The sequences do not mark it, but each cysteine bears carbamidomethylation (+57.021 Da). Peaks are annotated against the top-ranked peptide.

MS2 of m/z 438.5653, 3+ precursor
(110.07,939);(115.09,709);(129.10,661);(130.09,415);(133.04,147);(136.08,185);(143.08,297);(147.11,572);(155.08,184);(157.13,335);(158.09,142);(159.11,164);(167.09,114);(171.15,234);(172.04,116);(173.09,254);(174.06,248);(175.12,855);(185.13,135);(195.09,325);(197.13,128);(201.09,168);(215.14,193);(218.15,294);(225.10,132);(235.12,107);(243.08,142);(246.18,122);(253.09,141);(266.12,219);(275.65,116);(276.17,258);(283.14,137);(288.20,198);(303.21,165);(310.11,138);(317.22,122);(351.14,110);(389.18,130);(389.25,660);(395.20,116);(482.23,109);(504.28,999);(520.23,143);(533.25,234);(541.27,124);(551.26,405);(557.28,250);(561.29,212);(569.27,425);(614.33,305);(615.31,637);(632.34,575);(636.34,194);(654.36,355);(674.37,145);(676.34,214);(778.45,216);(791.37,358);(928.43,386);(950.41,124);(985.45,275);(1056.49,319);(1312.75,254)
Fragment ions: 175.12 y1; 288.20 y2; 389.25 y3; 504.28 y4; 632.34 y5; 557.28 y10 2+; 395.20 b4; 482.23 b5; 569.27 b6; 158.09 y1-NH3; 614.33 y5-H2O; 615.31 y5-NH3; 551.26 b6-H2O; 561.29 b11-H2O 2+; 541.27 a6; 110.07 Imm-H
Likeliest peptide: LSHGSSLQDTLR (very high, 99%)
Mods: none
Formula: C54H92N18O20
Precursor mass error: +0.4 ppm
Explained intensity: 38%
Precursor neutral mass: 1312.674 Da
Stretches of unproven order: L1-S2, H3-G4

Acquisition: The study covers Spodoptera frugiperda and Trichoplusia ni. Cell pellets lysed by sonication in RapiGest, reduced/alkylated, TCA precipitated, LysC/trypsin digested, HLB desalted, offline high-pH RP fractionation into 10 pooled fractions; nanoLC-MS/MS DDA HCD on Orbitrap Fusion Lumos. Conditions of this sample: strain: Sf21; material: cells; extract: tryptic peptides, high pH reversed-phase prefractionated; method: MaxQuant Andromeda peak list, HCD FTMS. Enzymatic digestion was performed using trypsin. Fragments with a clear isotope pattern were recalculated as singly charged ions.